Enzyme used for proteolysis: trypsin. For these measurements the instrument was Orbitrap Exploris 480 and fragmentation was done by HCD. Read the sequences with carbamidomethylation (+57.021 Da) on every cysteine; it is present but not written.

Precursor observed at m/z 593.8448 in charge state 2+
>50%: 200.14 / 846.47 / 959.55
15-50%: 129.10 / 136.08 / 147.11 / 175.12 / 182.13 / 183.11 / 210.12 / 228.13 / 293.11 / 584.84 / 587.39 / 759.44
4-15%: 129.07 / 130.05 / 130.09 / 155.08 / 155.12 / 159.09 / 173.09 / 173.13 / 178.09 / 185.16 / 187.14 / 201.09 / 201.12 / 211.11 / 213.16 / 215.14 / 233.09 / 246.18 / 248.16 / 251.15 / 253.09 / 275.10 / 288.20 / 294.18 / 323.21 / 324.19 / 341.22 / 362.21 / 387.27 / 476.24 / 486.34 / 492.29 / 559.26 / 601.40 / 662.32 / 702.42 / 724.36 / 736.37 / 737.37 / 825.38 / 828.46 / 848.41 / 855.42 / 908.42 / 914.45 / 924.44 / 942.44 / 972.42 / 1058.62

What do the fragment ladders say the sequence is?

With m/z 593.8448 and charge 2+, the precursor has a neutral mass of 1185.675 Da.

Reading from the C-terminal end, the y series starts at water plus a proton (19.018):
y1 175.12: +156.10 = R
y2 288.20: +113.08 = L/I
y3 387.27: +99.07 = V
y4 486.34: +99.07 = V
y5 587.39: +101.05 = T
y6 702.42: +115.03 = D
y7 759.44: +57.02 = G
y8 846.47: +87.03 = S
y9 959.55: +113.08 = L/I
y10 1058.62: +99.07 = V
From the last y ion up to MH+: 128.06 = Q

We read the b series from the N-terminus, starting from a proton (1.007):
b2 228.13: +227.12 = perhaps A + R, or L/I + N, or Q + V (order unknown)
b3 341.22: +113.09 = L/I

The matching peptide is QVLSGDTVVIR; 1185.672 Da is its calculated mass. The mass differences alone cannot distinguish L from I.

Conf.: 99%
Identified fragments: 175.12 y1; 288.20 y2; 387.27 y3; 486.34 y4; 587.39 y5; 702.42 y6; 759.44 y7; 846.47 y8; 959.55 y9; 1058.62 y10; 228.13 b2; 341.22 b3; 828.46 y8-H2O; 210.12 b2-H2O; 211.11 b2-NH3; 323.21 b3-H2O; 324.19 b3-NH3; 200.14 a2; 584.84 precursor-H2O++; 173.13 internal LS-CO; 183.11 internal LS-H2O; 185.16 internal VL-CO; 201.12 internal LS; 213.16 internal VL